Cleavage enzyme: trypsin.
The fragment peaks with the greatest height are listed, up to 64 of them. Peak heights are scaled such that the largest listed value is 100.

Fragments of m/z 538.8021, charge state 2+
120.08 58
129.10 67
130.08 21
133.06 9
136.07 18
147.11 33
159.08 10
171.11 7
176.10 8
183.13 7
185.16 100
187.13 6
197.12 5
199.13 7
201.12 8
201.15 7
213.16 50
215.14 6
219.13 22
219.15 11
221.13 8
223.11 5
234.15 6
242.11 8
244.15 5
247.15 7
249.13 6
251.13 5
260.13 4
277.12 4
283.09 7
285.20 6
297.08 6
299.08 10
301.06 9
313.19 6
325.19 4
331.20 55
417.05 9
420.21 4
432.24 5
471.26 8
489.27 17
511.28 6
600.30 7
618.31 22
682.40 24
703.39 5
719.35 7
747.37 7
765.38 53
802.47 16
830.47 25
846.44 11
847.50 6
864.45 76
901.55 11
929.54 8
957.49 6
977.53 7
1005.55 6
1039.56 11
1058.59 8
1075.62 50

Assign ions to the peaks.
y1 = 147.11, y2 = 234.15, y3 = 331.20, y4 = 432.24, y5 = 489.27, y6 = 618.31, y7 = 765.38, y8 = 864.45, y9 = 977.53, b2 = 213.16, y3-H2O = 313.19, y5-H2O = 471.26, y6-H2O = 600.30, y7-H2O = 747.37, y8-H2O = 846.44, Imm-F = 120.08

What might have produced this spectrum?
VIVFEGTPSK
Conf.: almost certain

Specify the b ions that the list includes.
b2.

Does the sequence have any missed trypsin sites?
Missed sites: 0.

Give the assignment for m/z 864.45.
The identity of the m/z 864.45 peak is y8: the last 8 residues (VFEGTPSK), charge 1+.